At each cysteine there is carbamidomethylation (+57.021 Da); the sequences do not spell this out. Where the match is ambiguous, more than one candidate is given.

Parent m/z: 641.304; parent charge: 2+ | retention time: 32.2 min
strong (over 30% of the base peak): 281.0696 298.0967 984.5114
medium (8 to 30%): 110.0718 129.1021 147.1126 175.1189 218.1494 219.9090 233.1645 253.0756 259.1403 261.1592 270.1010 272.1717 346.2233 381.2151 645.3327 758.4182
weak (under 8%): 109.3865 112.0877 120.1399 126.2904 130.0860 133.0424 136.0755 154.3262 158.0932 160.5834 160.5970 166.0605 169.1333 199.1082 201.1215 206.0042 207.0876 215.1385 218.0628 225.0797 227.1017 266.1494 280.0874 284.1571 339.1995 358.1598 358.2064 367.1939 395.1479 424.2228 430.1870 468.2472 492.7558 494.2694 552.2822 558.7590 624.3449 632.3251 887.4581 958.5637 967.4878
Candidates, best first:
1) CHPELGANVER: very high, 99%
PTMs: only the fixed ones; Theoretical neutral mass: 1280.5932 Da; Cleavages seen: 5 of 10; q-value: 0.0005
What each peak is: 110.0718 [H immonium] | 112.0877 [R-NH3 immonium] | 133.0424 [a1] | 158.0932 [y1-NH3] | 175.1189 [y1] | 199.1082 [internal PE-CO] | 227.1017 [internal PE] | 270.1010 [a2] | 280.0874 [b2-H2O] | 298.0967 [b2] | 395.1479 [b3] | 468.2472 [internal PELGA] | 492.7558 [y9(2+)] | 552.2822 [y10-H2O(2+)] | 645.3327 [y6] | 758.4182 [y7] | 887.4581 [y8] | 967.4878 [y9-NH3] | 984.5114 [y9]

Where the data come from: The sample comes from Drosophila melanogaster. Sample conditions: material: flight muscle. enzyme=trypsin. Fragmentation: HCD; instrument: Q Exactive HF.